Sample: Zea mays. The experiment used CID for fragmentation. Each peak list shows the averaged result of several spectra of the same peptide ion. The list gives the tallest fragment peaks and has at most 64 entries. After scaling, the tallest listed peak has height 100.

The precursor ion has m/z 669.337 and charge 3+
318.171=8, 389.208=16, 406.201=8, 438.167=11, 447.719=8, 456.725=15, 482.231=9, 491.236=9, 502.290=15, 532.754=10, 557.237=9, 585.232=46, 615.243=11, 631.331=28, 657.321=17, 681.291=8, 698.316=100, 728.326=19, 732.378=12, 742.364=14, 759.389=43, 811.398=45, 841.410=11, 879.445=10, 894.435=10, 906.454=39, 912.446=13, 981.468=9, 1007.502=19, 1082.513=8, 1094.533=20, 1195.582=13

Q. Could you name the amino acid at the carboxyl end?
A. That is lysine (K).

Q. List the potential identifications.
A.
- NHADFIITSTFQEIAGNK, 99%

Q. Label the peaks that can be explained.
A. [(698.316, "b6"), (585.232, "b5"), (811.398, "b7"), (759.389, "y7"), (906.454, "y8"), (631.331, "y6"), (1094.533, "y10"), (1007.502, "y9"), (389.208, "y4"), (456.725, "b8++"), (502.290, "y5"), (742.364, "y7-NH3"), (1195.582, "y11"), (912.446, "b8"), (438.167, "b4"), (894.435, "b8-H2O"), (557.237, "a5"), (491.236, "b9-H2O++"), (981.468, "b9-H2O"), (318.171, "y3"), (681.291, "b6-NH3"), (1082.513, "b10-H2O"), (447.719, "b8-H2O++"), (406.201, "b7++")]

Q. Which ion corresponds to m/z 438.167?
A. You are looking at b4 at m/z 438.167, which corresponds to the first 4 residues (NHAD), charge 1+.

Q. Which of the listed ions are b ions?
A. b4, b5, b6, b7 and b8.